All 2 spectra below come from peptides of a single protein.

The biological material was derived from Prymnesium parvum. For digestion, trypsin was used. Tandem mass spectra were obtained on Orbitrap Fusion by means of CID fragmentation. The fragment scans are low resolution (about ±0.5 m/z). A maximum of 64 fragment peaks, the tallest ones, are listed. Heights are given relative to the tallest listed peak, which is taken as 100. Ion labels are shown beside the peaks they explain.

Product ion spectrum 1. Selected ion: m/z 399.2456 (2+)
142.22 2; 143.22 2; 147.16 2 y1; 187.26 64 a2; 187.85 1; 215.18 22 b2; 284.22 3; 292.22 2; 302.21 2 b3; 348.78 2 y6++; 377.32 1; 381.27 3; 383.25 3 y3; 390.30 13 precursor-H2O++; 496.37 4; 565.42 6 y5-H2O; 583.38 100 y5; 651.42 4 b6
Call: TISLVHK 0.99

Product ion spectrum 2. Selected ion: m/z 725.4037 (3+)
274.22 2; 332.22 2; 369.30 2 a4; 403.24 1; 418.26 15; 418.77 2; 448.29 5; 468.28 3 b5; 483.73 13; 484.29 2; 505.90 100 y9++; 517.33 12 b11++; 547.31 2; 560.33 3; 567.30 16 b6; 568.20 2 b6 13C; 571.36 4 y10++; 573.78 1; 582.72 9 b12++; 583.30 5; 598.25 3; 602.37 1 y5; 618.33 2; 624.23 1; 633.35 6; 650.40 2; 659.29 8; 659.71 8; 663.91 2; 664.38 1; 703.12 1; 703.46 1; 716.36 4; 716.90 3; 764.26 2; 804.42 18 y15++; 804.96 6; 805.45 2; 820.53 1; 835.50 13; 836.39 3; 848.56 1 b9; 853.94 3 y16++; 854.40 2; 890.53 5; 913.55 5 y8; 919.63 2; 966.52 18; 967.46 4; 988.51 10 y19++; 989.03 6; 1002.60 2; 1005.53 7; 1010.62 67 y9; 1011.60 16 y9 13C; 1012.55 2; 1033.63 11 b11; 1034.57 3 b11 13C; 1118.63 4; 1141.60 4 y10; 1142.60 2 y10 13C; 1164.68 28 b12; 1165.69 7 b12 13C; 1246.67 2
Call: VVPTAVPLANAMPPITQAEVR 0.99

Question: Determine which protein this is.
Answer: Uncharacterized protein (AB1Y20_011558, A0AB34IJH0).

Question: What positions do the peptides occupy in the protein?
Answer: VVPTAVPLANAMPPITQAEVR (51-71), TISLVHK (246-252).

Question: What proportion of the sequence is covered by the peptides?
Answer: Residue count: 28 covered of 720 total (4%).